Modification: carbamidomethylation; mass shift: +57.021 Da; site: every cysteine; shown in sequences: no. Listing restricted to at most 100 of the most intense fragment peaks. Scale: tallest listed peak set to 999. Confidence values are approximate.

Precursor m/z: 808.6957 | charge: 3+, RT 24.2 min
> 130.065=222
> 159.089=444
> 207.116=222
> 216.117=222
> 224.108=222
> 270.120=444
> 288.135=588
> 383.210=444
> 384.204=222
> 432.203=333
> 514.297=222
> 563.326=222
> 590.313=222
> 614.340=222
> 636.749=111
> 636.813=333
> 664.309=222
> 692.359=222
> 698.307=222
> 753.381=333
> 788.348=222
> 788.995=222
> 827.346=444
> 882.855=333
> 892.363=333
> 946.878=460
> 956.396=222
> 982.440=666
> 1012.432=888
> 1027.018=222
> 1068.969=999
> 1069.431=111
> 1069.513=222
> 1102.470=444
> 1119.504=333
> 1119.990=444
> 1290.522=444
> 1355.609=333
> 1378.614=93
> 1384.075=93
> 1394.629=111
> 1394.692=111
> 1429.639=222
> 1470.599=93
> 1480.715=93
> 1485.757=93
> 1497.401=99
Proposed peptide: WTILQEPEHGMYTENYPCR
Conf.: 0.90
Mods: only the fixed ones; Molecular formula: C107H154N28O33S2; Precursor error: -0.9 ppm; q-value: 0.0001; Observed mass: 2423.065 Da; Residues the ladder does not order: Q5-E6, P7-H9, G10-M11, Y12-Y16, P17-R19
Fragment ions: 1068.97 [y17^2] | 1012.43 [y16^2] | 288.14 [b2] | 946.88 [y15-18^2] | 159.09 [a1] | 270.12 [b2-18] | 383.21 [b3-18] | 827.35 [y13^2] | 1102.47 [y8] | 1290.52 [y10] | 432.20 [y3] | 882.86 [y14-18^2] | 1119.50 [y18^2] | 514.30 [b4]

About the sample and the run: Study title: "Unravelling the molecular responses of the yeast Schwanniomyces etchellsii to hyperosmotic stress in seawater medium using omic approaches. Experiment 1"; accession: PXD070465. Sample conditions: organism: Schwanniomyces etchellsii; strain: CECT 11406; material: yeast cells. Enzyme: trypsin. The instrument in this experiment was TripleTOF 6600+.